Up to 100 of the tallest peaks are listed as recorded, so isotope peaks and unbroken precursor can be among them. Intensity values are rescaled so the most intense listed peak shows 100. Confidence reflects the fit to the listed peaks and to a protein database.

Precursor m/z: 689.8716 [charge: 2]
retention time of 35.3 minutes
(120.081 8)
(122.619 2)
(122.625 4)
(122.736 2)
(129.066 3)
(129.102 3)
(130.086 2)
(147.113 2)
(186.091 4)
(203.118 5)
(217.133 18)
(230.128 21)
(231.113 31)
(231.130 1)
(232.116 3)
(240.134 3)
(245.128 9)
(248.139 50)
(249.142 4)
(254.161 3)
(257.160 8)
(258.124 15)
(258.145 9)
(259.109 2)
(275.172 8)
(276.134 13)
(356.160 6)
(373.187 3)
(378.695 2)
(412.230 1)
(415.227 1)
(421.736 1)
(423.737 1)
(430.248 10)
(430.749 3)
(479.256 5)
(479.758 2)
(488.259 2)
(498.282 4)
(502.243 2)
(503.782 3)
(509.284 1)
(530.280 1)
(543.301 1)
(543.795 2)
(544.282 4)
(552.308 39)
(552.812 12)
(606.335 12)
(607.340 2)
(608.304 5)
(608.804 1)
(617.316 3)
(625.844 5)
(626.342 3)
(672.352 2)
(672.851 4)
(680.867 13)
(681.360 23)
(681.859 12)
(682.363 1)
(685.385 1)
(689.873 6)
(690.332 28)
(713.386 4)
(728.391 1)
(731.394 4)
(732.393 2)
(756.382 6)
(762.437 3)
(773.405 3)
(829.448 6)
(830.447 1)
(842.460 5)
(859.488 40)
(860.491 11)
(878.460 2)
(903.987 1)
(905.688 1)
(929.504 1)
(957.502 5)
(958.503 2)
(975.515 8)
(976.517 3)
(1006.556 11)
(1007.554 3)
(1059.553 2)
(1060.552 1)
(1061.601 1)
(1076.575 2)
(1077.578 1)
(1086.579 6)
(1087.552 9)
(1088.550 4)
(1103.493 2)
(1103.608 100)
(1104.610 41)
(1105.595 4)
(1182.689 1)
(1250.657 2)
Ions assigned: 147.113 y1 +K, 275.172 y2 +Q, 412.230 y3 +H, 509.284 y4 +P, 606.335 y5 +P, 762.437 y6 +R, 859.488 y7 +P, 430.248 y7 2+, 1006.556 y8 +F, 503.782 y8 2+, 1103.608 y9 +P, 552.308 y9 2+, 625.844 y10 2+ +F, 276.134 b2 +QF, 373.187 b3 +P, 773.405 b6 +FPR, 129.102 y1-H2O, 130.086 y1-NH3, 257.160 y2-H2O, 258.145 y2-NH3, 842.460 y7-NH3, 421.736 y7-NH3 2+, 258.124 b2-H2O, 259.109 b2-NH3, 356.160 b3-NH3, 502.243 b4-H2O, 756.382 b6-NH3, 378.695 b6-NH3 2+, 1087.552 b9-NH3, 544.282 b9-NH3 2+, 608.304 b10-NH3 2+, 248.139 a2, 680.867 precursor-H2O 2+, 681.360 precursor-NH3 2+, 689.873 precursor 2+, 217.133 internal-FP-CO, 245.128 internal-FP, 254.161 internal-PR, 498.282 internal-PFPR, 713.386 internal-PRPPHQ, 120.081 imm. F, 249.142 a2 iso1, 430.749 y7 2+ iso1, 552.812 y9 2+ iso1, 607.340 y5 iso1, 608.804 b10-NH3 2+ iso1, 626.342 y10 2+ iso1, 681.859 precursor-NH3 2+ iso1, 682.363 precursor-NH3 2+ iso2, 860.491 y7 iso1, 1007.554 y8 iso1, 1088.550 b9-NH3 iso1, 1104.610 y9 iso1
Suggested sequence: QFPFPRPPHQK
Confidence: 0.99
Modifications: none
Chemical formula: C66H95N19O14
Bonds covered: 10 of 10
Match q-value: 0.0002
Order taken from the database: none

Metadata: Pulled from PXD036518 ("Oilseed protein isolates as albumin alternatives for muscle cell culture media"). The study tests bulk oilseed protein isolates from rapeseed, cottonseed and soybean as cheap replacements for recombinant albumin in serum-free media for bovine muscle stem cells. The isolates were characterized by shotgun proteomics to relate their protein composition to their function in culture. Conditions of this sample: organism: Glycine max; material: soybean protein isolate; extract: alkaline extraction, acid precipitation, soluble at pH 7.2, ultrafiltration 3 kDa. The enzyme used for digestion was trypsin. Acquisition details: instrument Orbitrap Exploris 480, fragmentation HCD.